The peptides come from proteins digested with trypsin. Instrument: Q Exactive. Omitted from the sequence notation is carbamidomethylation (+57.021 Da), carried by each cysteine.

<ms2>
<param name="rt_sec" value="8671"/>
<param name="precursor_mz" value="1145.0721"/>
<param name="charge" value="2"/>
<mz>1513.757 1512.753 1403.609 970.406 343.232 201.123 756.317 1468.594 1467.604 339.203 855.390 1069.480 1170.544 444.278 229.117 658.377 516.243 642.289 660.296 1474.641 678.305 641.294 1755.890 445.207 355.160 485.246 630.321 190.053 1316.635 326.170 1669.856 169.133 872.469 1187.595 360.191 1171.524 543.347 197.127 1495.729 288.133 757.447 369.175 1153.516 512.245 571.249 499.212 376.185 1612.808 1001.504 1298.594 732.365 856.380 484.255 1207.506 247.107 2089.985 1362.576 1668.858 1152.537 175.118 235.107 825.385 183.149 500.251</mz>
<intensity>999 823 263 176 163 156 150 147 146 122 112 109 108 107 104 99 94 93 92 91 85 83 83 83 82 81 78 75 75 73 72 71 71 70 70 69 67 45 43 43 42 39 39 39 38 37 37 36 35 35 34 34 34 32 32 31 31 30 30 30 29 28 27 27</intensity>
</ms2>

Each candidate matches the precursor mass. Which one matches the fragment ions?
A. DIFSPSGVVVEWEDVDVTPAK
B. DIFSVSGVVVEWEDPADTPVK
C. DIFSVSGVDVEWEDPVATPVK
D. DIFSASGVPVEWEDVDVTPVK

D. b and y ions that find a matching peak: 3 for A, 4 for B, 4 for C and 15 for D.

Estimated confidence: very strong
Matched peaks: 201.123 = a2; 229.117 = b2; 326.170 = internal PVE; 343.232 = y3; 376.185 = b3; 444.278 = y4; 445.207 = b4-H2O; 512.245 = internal PVEW; 516.243 = b5-H2O; 543.347 = y5; 641.294 = internal PVEWE; 658.377 = y6; 660.296 = b7-H2O; 678.305 = b7; 756.317 = internal PVEWED; 757.447 = y7; 872.469 = y8; 1001.504 = y9; 1187.595 = y10; 1316.635 = y11; 1495.729 = y13-NH3; 1512.753 = y13; 1513.757 = y13 M+1; 1668.858 = y15; 1755.890 = y16